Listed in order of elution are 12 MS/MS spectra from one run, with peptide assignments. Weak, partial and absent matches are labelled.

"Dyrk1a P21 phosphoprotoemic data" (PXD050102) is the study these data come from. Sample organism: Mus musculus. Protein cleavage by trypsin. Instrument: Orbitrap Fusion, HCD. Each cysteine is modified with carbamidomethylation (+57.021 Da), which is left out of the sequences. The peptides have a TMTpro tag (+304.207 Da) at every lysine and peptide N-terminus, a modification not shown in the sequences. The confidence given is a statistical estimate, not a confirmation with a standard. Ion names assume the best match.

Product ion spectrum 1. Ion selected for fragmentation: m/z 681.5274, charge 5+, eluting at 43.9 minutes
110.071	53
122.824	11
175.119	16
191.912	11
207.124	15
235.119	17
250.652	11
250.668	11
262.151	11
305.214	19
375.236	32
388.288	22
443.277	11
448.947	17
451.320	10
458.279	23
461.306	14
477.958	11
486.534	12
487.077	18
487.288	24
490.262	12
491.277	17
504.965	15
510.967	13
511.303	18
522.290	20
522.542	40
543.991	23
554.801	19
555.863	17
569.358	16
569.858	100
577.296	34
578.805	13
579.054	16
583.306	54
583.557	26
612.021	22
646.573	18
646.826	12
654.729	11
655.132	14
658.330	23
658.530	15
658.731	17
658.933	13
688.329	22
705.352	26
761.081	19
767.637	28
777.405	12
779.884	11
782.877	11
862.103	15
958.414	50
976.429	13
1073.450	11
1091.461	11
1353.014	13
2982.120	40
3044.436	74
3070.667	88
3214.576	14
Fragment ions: y1 175.119 | y2 262.151 | y3 375.236 | y4 490.262 | y5 577.296 | y6 705.352 | b2 461.306 | b6++ 569.858 | b8+++ 458.279 | b9+++ 487.288 | b10+++ 510.967 | b11+++ 543.991 | b13+++ 612.021 | b17+++ 777.405 | y6-NH3 688.329 | y9-H3PO4 976.429 | y10-H3PO4 1091.461 | immonium H 110.071 | intact tag 305.214 | b10+++ iso1 511.303
Proposed sequence: GVSGTKPHSAVFGHDEDSS[Phospho]DQSDLSR (possible, 50%); else GVSGTKPHSAVFGHDEDS[Phospho]SDQSDLSR (possible, 45%)
Same sequence; the site is what is uncertain.
Observed mass: 3402.601 Da

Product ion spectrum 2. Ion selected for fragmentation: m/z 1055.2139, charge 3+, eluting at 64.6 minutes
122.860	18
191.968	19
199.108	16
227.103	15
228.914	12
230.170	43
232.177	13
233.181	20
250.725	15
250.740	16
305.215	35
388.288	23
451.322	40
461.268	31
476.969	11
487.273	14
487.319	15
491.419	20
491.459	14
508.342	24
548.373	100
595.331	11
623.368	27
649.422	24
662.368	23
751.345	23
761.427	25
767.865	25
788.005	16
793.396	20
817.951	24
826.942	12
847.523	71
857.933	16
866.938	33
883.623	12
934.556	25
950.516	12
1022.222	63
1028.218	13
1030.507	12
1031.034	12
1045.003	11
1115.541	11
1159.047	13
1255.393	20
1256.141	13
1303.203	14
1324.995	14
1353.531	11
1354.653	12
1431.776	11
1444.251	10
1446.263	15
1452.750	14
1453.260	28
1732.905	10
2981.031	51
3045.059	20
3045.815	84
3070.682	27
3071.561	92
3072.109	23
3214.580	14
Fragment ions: y1 451.322 | y2 548.373 | y3 649.422 | y5 847.523 | y6 934.556 | y11 1431.776 | y19++ 1303.203 | b10++ 866.938 | b15++ 1115.541 | b16++ 1159.047 | b2-H3PO4 461.268 | b10-H3PO4++ 817.951 | b10-H2O++ 857.933 | b14-H3PO4++ 1031.034 | intact tag 305.215
Proposed sequence: SS[Phospho]PKEEVASEPEEAASPTTPK (likely, 70%); else S[Phospho]SPKEEVASEPEEAASPTTPK (unlikely, 10%); else SSPKEEVAS[Phospho]EPEEAASPTTPK (unlikely, 10%)
Same sequence; the site is what is uncertain.
Observed mass: 3162.620 Da

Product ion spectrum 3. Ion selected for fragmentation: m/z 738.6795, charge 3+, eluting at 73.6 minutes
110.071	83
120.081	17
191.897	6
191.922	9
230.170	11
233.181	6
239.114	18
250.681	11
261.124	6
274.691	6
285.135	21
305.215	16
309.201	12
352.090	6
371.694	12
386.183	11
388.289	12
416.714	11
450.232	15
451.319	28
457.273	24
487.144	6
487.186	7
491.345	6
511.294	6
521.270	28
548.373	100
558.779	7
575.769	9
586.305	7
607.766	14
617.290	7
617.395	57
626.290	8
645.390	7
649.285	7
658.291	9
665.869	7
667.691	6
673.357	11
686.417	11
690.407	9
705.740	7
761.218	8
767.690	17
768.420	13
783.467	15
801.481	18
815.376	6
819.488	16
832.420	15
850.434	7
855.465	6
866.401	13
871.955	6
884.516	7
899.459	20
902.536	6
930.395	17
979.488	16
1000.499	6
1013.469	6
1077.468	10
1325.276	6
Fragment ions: y1 451.319 | y2 548.373 | y2++ 274.691 | y5 899.459 | y5++ 450.232 | y6 1000.499 | b4 815.376 | b5 930.395 | b6 1077.468 | b7++ 607.766 | b8++ 658.291 | y3-H3PO4 617.395 | y3-H3PO4++ 309.201 | y5-H3PO4 801.481 | y6-H3PO4 902.536 | b2-H3PO4 521.270 | b5-H3PO4 832.420 | b5-CH4SO 866.401 | b6-H3PO4 979.488 | b6-CH4SO 1013.469 | b7-H3PO4++ 558.779 | b8-H2O++ 649.285 | int HT 239.114 | int FH 285.135 | int PSS[Phospho] 352.090 | int FHT 386.183 | immonium H 110.071 | immonium F 120.081 | intact tag 305.215
Proposed sequence: M[Oxidation]S[Phospho]PVDFHTPSS[Phospho]PK (confident, 98%)
Observed mass: 2213.017 Da

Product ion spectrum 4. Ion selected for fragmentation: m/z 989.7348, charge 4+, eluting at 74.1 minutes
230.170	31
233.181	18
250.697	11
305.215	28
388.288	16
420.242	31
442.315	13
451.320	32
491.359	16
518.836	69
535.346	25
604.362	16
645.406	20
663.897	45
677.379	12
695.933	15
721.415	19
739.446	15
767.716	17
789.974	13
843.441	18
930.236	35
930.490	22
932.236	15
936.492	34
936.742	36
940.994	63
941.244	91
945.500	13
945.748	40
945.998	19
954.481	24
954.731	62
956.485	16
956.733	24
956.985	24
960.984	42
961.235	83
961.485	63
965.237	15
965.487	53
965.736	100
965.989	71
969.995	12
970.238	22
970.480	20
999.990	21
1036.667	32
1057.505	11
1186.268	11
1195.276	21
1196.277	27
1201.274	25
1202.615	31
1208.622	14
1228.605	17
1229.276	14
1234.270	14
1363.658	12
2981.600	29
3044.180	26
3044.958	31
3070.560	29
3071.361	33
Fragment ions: y1 451.320 | y2++ 442.315 | y4++ 535.346 | y6++ 663.897 | y7++ 721.415 | y9++ 843.441 | y11++ 965.487 | b12++ 930.490 | y11-H2O++ 956.485 | y12-H3PO4++ 999.990 | y13-H3PO4++ 1057.505 | precursor-H3PO4++++ 965.237 | intact tag 305.215 | y11-H2O++ iso1 956.985 | y11++ iso1 965.989
Proposed sequence: NLAKPGVTS[Phospho]TSDS[Phospho]EDEDDQEGEKK (unlikely, 30%); else NLAKPGVTSTS[Phospho]DS[Phospho]EDEDDQEGEKK (unlikely, 25%); else NLAKPGVT[Phospho]STSDS[Phospho]EDEDDQEGEKK (unlikely, 20%); else NLAKPGVTST[Phospho]SDS[Phospho]EDEDDQEGEKK (unlikely, 10%)
Same sequence; the site is what is uncertain.
Observed mass: 3954.910 Da

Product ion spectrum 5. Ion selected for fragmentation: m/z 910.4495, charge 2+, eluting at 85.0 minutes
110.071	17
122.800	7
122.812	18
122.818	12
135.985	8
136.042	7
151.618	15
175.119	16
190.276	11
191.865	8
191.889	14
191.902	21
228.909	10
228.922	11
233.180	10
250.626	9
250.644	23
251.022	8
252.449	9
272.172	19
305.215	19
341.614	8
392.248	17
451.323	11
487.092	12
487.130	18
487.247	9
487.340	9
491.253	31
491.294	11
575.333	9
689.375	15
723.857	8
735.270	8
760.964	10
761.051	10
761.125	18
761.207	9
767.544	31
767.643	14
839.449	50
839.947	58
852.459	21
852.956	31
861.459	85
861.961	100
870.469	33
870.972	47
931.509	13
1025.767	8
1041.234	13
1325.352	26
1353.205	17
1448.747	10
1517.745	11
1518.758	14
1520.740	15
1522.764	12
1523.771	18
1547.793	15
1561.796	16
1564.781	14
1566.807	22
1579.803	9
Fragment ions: y1 175.119 | y2 272.172 | y5 575.333 | y6 689.375 | y8 931.509 | b1 392.248 | b12-H3PO4 1547.793 | precursor-H3PO4++ 861.459 | intact tag 305.215 | precursor-H3PO4++ iso1 861.961
Proposed sequence: SQTTS[Phospho]LENGVFPR (possible, 50%); else SQTT[Phospho]SLENGVFPR (unlikely, 25%); else SQT[Phospho]TSLENGVFPR (unlikely, 20%)
Same sequence; the site is what is uncertain.
Observed mass: 1818.884 Da

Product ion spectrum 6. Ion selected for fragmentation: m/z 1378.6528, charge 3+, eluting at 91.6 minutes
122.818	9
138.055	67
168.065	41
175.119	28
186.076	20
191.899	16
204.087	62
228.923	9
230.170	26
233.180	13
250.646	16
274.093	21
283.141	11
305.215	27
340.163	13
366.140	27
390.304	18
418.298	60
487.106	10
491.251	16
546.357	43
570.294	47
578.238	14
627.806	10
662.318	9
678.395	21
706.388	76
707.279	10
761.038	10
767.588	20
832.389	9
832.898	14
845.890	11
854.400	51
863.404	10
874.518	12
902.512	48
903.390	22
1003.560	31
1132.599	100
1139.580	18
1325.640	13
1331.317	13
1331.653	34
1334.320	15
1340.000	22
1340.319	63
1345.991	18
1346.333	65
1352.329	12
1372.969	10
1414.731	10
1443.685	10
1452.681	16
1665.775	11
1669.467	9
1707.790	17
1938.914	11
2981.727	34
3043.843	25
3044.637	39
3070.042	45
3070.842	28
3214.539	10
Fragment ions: y1 175.119 | y4 578.238 | y5 707.279 | y6 1139.580 | y6++ 570.294 | y7++ 627.806 | y12++ 903.390 | b1 418.298 | b2 546.357 | b3 706.388 | b5 902.512 | b6 1003.560 | b7 1132.599 | b10 1414.731 | y8-H3PO4++ 662.318 | y12-H3PO4 1707.790 | y12-H3PO4++ 854.400 | y24-H3PO4++ 1452.681 | a1 390.304 | a3 678.395 | a5 874.518 | precursor-H3PO4+++ 1345.991 | precursor-NH3+++ 1372.969 | int PGQ 283.141 | int PGQG 340.163 | intact tag 305.215 | precursor-H3PO4+++ iso1 1346.333
Proposed sequence: LQCPVTEPGQGILENTGTEPGETS[Phospho]DKECNER (likely, 75%); else LQCPVTEPGQGILENTGTEPGET[Phospho]SDKECNER (unlikely, 15%)
Same sequence; the site is what is uncertain.
Observed mass: 4132.937 Da

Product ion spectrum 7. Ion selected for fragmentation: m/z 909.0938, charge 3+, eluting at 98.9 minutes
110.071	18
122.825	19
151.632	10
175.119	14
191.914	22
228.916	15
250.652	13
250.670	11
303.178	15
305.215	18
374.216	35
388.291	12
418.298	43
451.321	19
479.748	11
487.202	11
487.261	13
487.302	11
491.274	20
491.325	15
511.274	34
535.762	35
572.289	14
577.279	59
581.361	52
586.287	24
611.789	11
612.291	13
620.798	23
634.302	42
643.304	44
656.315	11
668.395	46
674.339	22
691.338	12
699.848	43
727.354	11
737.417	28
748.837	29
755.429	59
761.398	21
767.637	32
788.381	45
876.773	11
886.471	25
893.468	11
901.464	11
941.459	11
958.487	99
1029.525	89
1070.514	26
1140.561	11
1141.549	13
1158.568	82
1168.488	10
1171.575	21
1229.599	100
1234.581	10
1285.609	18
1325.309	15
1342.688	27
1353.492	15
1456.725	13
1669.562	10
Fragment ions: y1 175.119 | y2 303.178 | y3 374.216 | y4 511.274 | y5 674.339 | y6 788.381 | y7 901.464 | y8 958.487 | y8++ 479.748 | y9 1029.525 | y10 1158.568 | y11 1229.599 | y12 1342.688 | y13 1456.725 | b1 418.298 | b2 581.361 | b3 668.395 | b4 755.429 | b5 886.471 | b7 1168.488 | y8-NH3 941.459 | y10-H2O 1140.561 | y10-NH3 1141.549 | b4-H2O 737.417 | b7-H3PO4 1070.514 | b8-H3PO4 1171.575 | b9-H3PO4 1285.609 | immonium H 110.071 | intact tag 305.215
Proposed sequence: LYSSMS[Phospho]DTNLAEAGLNYHAQR (confident, 98%)
Observed mass: 2724.260 Da

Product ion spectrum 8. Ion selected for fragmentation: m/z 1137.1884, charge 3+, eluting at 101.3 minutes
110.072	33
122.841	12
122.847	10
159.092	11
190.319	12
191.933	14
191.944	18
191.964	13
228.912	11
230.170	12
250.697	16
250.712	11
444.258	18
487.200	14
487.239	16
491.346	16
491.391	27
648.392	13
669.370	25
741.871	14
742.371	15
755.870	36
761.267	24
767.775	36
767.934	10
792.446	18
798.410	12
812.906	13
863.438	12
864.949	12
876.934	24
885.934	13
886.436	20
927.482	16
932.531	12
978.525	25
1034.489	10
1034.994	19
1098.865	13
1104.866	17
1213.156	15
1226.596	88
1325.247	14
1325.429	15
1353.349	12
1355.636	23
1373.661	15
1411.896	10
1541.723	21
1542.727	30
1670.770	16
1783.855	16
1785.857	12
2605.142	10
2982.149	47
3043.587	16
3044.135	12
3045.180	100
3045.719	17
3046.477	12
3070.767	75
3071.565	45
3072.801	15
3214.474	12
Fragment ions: y4 444.258 | y6 669.370 | y11 1226.596 | y12 1355.636 | y13 1541.723 | y14 1670.770 | y15 1783.855 | b3 648.392 | b5 792.446 | b6 978.525 | b13-H3PO4++ 885.934 | int CQTP 487.200 | immonium H 110.072 | immonium W 159.092 | b13-H3PO4++ iso1 886.436 | y13 iso1 1542.727
Proposed sequence: TELGSWS[Phospho]SQEHLEWEPACQTPQPTAR (possible, 50%); else TELGSWSS[Phospho]QEHLEWEPACQTPQPTAR (possible, 40%)
Same sequence; the site is what is uncertain.
Observed mass: 3408.543 Da

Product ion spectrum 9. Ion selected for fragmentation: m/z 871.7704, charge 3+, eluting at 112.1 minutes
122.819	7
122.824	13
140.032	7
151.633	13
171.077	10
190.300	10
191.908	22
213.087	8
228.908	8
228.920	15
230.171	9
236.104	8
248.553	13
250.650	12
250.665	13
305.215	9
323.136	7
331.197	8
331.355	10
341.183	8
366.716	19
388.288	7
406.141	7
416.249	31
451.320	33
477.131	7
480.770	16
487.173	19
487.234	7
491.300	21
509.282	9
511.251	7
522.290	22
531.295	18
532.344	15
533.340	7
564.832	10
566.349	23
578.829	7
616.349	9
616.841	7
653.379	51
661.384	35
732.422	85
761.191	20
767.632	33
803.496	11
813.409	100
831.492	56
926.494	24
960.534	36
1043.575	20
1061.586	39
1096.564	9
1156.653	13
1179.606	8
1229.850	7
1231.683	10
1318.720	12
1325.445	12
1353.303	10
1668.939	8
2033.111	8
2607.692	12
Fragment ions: y1 451.320 | y2 566.349 | y3 653.379 | y4 813.409 | y5 926.494 | b2 532.344 | b3 661.384 | b4 732.422 | b5 831.492 | b6 960.534 | b7 1061.586 | b9 1231.683 | b10 1318.720 | y7-H3PO4 1096.564 | b7-H2O 1043.575 | b8-H2O 1156.653 | a5 803.496 | intact tag 305.215
Proposed sequence: NLEAVETLGSTS[Phospho]TICSDK (possible, 60%); else NLEAVETLGSTST[Phospho]ICSDK (unlikely, 30%); else NLEAVETLGST[Phospho]STICSDK (unlikely, 5%)
Same sequence; the site is what is uncertain.
Observed mass: 2612.289 Da

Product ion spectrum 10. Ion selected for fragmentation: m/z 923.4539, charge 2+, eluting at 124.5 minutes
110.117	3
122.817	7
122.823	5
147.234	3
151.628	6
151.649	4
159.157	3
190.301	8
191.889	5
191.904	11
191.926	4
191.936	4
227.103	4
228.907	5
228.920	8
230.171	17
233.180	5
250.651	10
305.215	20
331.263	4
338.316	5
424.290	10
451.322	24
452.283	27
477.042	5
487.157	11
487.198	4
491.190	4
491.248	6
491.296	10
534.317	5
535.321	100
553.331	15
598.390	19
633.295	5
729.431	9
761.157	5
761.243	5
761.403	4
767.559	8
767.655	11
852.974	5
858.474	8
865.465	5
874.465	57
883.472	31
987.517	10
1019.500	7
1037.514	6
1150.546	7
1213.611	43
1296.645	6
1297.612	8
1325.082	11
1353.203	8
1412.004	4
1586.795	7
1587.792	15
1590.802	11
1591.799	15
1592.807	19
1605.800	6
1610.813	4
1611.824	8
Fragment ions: y1 451.322 | y2 598.390 | y3 729.431 | y4 858.474 | y5 987.517 | y7 1213.611 | b1 452.283 | b2 633.295 | y8-H3PO4 1296.645 | b2-H3PO4 535.321 | b6-H3PO4 1019.500 | b7-H3PO4 1150.546 | b8-H3PO4 1297.612 | a1 424.290 | precursor-H3PO4++ 874.465 | int PE 227.103 | intact tag 305.215
Proposed sequence: FT[Phospho]PEEEMFK (confident, 99%)
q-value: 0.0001
Observed mass: 1844.893 Da

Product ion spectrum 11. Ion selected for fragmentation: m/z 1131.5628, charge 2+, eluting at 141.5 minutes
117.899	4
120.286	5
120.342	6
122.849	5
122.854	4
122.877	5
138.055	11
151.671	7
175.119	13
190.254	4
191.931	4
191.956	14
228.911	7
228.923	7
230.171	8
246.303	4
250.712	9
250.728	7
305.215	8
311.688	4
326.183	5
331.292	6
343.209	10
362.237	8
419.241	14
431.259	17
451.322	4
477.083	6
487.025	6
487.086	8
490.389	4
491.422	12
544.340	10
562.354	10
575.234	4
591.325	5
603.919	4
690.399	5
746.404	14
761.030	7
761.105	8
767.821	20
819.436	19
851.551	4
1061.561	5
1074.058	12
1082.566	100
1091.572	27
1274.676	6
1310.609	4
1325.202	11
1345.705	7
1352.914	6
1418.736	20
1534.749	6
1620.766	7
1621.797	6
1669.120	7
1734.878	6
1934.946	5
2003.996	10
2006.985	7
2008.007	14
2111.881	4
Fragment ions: y1 175.119 | y3 343.209 | y5 591.325 | y6 690.399 | y7 819.436 | y11 1274.676 | y13 1418.736 | b1 362.237 | y3-NH3 326.183 | b2-H3PO4 431.259 | b3-H3PO4 544.340 | b5-H3PO4 746.404 | b11-H3PO4 1345.705 | precursor-H3PO4++ 1082.566 | intact tag 305.215
Proposed sequence: GS[Phospho]ISDGSNILDEVTFPAR (likely, 80%); else GSIS[Phospho]DGSNILDEVTFPAR (unlikely, 20%)
Same sequence; the site is what is uncertain.
Observed mass: 2261.111 Da

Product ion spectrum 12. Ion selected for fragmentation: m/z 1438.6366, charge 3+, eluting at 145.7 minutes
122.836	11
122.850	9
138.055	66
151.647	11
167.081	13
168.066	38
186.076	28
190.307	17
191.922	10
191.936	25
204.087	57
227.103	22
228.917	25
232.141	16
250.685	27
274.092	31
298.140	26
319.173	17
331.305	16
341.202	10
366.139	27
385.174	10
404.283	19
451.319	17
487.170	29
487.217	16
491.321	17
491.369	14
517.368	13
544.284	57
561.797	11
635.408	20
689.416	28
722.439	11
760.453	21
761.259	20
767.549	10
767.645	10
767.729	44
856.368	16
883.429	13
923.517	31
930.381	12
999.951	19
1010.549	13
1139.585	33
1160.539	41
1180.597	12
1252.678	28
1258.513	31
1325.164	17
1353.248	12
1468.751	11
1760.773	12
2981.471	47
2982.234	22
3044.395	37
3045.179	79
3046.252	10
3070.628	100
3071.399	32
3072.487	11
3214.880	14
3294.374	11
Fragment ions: y2 232.141 | y3 319.173 | y5 544.284 | y11 1258.513 | b1 404.283 | b2 517.368 | b4 689.416 | b5 760.453 | b6 923.517 | b7 1010.549 | b8 1139.585 | b9 1252.678 | b11 1468.751 | y11-H3PO4 1160.539 | y17-H3PO4 1760.773 | y28-NH3 3045.179 | int APE 298.140 | int EPSA 385.174
Proposed sequence: VLGDAYSELSENSESWEPSAPEASSEPFDTSS[Phospho]PQSGR (possible, 60%); else VLGDAYSELSENSESWEPSAPEASSEPFDTS[Phospho]SPQSGR (unlikely, 20%); else VLGDAYSELSENSESWEPSAPEASSEPFDT[Phospho]SSPQSGR (unlikely, 10%)
Same sequence; the site is what is uncertain.
Observed mass: 4312.888 Da